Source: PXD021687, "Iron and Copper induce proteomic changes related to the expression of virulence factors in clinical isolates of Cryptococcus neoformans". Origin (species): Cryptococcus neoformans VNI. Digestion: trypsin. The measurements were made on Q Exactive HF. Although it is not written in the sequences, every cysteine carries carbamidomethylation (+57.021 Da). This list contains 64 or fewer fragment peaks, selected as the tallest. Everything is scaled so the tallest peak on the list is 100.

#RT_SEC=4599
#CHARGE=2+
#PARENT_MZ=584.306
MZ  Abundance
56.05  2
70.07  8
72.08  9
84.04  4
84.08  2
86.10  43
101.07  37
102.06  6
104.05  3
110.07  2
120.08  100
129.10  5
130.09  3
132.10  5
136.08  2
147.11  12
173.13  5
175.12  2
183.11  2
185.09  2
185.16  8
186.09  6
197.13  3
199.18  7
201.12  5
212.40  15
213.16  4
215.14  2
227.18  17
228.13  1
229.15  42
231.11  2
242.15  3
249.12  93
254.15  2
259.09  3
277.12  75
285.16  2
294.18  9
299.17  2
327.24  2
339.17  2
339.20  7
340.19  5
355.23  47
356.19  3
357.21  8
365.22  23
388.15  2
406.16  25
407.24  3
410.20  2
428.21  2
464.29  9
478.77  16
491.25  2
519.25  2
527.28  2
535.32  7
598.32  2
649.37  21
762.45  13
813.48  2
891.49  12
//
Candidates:
* FEEINAVAFK: very strong
Elemental formula: C55H82N12O16
Theoretical neutral mass: 1166.5972 Da
Protein: non-chaperonin molecular chaperone ATPase (CNAG_00334, J9VEL7)
Location: 306-315
Protein's organism: Cryptococcus neoformans
Precursor neutral mass: 1166.597 Da
Annotation: y1 147.11, y2 294.18, y3 365.22, y4 464.29, y5 535.32, y6 649.37, y7 762.45, y8 891.49, b2 277.12, b3 406.16, b4 519.25, y1-18 129.10, y1-17 130.09, b3-18 388.15, a2 249.12, a4 491.25, int. IN 228.13, int. AVA 242.15, int. EE 259.09, int. NAV 285.16, int. INA 299.17, int. NAVA 356.19, int. EINA 428.21, V immonium 72.08, E-18 immonium 84.04, K-17 immonium 84.08, L/I immonium 86.10, E immonium 102.06, F immonium 120.08